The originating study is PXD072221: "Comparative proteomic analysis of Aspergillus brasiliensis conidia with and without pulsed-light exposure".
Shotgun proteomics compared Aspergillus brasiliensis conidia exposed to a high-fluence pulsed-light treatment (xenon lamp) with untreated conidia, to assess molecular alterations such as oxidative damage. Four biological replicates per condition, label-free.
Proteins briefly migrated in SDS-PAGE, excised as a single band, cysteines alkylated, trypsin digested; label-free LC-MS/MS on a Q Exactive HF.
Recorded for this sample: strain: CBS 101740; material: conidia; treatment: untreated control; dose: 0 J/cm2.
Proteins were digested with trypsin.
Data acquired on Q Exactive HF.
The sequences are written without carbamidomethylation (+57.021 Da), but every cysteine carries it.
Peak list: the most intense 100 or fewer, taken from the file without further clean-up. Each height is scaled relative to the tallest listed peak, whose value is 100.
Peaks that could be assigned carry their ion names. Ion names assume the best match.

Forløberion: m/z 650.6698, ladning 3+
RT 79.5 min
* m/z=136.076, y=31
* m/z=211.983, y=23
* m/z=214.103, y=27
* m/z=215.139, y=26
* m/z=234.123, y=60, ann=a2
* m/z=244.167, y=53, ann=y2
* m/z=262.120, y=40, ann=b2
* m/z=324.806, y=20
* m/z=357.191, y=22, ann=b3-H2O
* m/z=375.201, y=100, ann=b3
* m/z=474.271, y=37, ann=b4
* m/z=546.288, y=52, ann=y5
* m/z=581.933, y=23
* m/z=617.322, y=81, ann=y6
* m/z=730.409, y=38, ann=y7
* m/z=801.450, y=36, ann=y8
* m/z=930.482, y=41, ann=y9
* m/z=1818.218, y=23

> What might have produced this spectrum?
NFLVFQGDVEAIASQSPK
Match probability: 99%
Also possible: none close

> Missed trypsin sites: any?
No missed cleavages.

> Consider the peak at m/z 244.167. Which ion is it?
It is y2 at m/z 244.167: the last 2 residues (PK), charge 1+.

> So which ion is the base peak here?
Peak m/z 375.201 -> b3: the first 3 residues (NFL), charge 1+.

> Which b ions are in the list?
b2, b3 and b4.